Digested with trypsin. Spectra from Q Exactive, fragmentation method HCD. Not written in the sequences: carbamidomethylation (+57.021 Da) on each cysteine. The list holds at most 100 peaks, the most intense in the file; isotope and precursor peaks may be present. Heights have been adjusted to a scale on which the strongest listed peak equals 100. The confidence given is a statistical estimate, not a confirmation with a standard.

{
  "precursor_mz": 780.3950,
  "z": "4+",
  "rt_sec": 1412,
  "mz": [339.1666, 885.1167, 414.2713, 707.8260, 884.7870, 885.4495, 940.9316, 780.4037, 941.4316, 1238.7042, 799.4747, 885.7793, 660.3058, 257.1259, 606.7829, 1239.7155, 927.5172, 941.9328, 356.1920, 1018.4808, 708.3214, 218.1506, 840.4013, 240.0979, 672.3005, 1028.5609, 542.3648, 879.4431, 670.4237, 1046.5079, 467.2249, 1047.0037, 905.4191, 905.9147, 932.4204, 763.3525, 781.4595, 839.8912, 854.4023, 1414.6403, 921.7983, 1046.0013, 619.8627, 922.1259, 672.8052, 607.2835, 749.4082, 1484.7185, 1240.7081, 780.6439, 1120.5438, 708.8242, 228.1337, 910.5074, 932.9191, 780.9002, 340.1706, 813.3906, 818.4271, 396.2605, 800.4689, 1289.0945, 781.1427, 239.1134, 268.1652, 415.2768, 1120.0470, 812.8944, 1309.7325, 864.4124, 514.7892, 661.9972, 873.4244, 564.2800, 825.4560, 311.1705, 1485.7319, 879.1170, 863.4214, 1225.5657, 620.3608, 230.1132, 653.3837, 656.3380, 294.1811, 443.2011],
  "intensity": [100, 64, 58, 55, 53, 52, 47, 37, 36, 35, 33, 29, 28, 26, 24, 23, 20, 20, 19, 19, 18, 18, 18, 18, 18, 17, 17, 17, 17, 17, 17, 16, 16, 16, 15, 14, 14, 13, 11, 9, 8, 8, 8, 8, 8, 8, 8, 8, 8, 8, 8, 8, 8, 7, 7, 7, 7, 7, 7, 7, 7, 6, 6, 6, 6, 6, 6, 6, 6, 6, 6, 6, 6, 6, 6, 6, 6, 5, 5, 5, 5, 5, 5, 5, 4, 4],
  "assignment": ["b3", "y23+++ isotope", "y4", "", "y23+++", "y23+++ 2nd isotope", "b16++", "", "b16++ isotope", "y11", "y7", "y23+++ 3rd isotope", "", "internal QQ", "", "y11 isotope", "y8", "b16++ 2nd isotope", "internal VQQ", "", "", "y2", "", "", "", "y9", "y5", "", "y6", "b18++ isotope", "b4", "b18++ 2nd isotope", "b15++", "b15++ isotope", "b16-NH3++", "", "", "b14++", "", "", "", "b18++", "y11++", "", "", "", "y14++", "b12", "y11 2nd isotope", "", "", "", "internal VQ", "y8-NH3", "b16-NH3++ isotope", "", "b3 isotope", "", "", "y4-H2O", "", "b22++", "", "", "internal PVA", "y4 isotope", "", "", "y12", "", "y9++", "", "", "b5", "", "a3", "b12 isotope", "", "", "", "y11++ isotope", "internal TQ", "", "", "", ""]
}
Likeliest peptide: (pyro)-QVQQPVMDRYQQHGMAPLTQEQKPVAK (very strong, 99%)
Molecular formula: C135H216N40O41S2
Bond coverage: 15 of 26
Observed mass: 3117.551 Da
Residues the ladder does not order: Q1-Q3, V6-Q12, P17-L18, P24-V25, A26-K27